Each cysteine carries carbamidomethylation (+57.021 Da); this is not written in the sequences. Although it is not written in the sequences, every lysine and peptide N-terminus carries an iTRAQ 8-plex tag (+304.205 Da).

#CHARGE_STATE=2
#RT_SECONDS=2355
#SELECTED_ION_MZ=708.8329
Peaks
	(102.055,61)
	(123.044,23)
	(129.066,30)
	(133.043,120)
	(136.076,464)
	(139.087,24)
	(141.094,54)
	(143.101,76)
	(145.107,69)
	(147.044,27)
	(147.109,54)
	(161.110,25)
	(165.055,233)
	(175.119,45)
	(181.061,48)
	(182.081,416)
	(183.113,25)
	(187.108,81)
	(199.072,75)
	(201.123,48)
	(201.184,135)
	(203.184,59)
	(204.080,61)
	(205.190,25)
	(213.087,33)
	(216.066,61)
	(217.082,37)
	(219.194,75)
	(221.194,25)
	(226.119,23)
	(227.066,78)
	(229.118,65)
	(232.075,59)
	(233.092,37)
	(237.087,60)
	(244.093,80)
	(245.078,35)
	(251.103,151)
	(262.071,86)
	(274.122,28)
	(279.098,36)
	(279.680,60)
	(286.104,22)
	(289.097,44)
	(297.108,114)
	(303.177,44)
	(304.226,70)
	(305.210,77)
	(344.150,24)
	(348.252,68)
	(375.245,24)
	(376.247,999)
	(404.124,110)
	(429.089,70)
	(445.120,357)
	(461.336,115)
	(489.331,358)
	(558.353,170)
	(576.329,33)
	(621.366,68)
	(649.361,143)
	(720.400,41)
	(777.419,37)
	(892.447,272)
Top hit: AICAGDVEDY, probability 99%
Monoisotopic mass: 1415.6546 Da
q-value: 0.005
Source protein: Annexin A10 (Anxa10, A0ABK0L9T9)
Location: 320-329
Cleavage: one end was not made by the enzyme
Residues the ladder does not order: V7-E8
Annotated peaks: 182.08 = y(1), 297.11 = y(2), 376.25 = b(1), 489.33 = b(2), 649.36 = b(3), 720.40 = b(4), 777.42 = b(5), 892.45 = b(6), 279.10 = y(2)-H2O, 348.25 = a(1), 461.34 = a(2), 621.37 = a(3), 129.07 = AG internal, 201.12 = VE-CO internal, 204.08 = CA-CO internal, 217.08 = ED-CO internal, 227.07 = ED-H2O internal, 229.12 = VE internal, 232.08 = CA internal, 244.09 = AGD internal, 245.08 = ED internal, 274.12 = IC internal, 289.10 = CAG internal, 344.15 = DVE internal, 404.12 = CAGD internal, 102.06 = imm E, 133.04 = imm C(cam), 136.08 = imm Y, 305.21 = whole tag

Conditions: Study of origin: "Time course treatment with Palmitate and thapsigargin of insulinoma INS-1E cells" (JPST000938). Material from Rattus rattus was analysed. Recorded for this sample: material: INS-1E insulinoma cells; strain: INS-1E. Proteins were subjected to digestion with trypsin. The measurements used LTQ Orbitrap Velos as the mass spectrometer and HCD for fragmentation.